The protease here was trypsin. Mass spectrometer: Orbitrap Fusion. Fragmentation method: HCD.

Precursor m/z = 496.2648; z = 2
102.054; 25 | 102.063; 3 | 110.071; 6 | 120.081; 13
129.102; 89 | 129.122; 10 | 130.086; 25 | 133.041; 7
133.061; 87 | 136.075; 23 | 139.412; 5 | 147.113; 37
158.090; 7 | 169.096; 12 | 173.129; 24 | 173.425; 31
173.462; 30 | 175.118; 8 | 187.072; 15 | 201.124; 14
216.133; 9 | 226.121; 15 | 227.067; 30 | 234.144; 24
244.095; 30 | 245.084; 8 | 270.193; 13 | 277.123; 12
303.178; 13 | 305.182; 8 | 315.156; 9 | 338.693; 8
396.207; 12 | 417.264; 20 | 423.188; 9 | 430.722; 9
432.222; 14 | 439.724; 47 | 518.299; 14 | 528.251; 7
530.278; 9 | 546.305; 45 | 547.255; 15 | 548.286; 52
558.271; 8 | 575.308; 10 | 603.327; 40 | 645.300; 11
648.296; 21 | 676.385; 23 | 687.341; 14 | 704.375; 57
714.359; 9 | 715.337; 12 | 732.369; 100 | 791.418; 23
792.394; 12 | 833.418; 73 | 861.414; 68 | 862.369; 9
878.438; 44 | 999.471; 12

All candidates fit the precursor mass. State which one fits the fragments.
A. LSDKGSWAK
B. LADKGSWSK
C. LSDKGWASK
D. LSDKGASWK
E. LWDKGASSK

C, LSDKGWASK.

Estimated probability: 0.99
Peaks accounted for: 129.10 is y1-H2O, 130.09 is y1-NH3, 147.11 is y1, 173.13 is a2, 201.12 is b2, 216.13 is y2-H2O, 234.14 is y2, 305.18 is y3, 338.69 is y6^2, 396.21 is y7^2, 430.72 is y8-H2O^2, 439.72 is y8^2, 530.28 is y5-H2O, 548.29 is y5, 676.39 is y6, 687.34 is b6, 791.42 is y7, 861.41 is y8-NH3, 878.44 is y8